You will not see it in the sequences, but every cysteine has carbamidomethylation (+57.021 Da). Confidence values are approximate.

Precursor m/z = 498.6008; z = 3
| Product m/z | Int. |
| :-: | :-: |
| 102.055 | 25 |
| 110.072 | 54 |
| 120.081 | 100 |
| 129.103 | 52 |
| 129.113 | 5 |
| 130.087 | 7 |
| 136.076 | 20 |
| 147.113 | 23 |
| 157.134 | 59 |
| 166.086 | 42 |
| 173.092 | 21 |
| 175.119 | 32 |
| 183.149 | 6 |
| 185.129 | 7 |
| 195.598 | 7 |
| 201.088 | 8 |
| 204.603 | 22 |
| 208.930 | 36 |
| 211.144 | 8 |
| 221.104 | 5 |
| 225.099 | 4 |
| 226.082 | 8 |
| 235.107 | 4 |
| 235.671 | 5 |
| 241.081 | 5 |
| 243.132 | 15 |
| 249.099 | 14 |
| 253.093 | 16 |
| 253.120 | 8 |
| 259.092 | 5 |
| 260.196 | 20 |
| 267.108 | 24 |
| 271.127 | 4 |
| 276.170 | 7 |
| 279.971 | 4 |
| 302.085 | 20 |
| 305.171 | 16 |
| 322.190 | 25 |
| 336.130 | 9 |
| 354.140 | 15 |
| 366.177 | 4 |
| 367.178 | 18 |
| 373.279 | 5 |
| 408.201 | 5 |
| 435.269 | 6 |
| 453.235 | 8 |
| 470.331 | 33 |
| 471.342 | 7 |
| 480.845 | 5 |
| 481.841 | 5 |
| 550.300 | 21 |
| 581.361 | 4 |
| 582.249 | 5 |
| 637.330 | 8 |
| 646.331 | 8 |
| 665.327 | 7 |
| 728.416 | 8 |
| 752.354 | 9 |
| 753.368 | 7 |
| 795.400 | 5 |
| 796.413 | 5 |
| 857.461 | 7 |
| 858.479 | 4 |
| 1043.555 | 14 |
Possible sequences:
1. AIEHSVEEEPLIK: high, 99%
Chemical formula: C66H108N16O23
Calculated monoisotopic mass: 1492.7773 Da
Explained intensity: 38%
Bond coverage: 8 of 12
Measured neutral mass: 1492.781 Da
Assigned peaks:
mz,ion
102.055,E immonium
110.072,H immonium
129.103,y1-18
130.087,y1-17
147.113,y1
157.134,a2
185.129,b2
235.671,y4^2
260.196,y2
336.130,int. EHS-18
354.140,int. EHS
373.279,y3
470.331,y4
581.361,y5-18
637.330,b6
646.331,y11-18^2
665.327,b12-18^2
728.416,y6
857.461,y7
1043.555,y9

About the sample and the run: The sample originates from Arabidopsis thaliana. Conditions of this sample: strain: Columbia-0; genotype: wild type. Enzyme: trypsin. Spectra were recorded on Q Exactive HF using HCD fragmentation.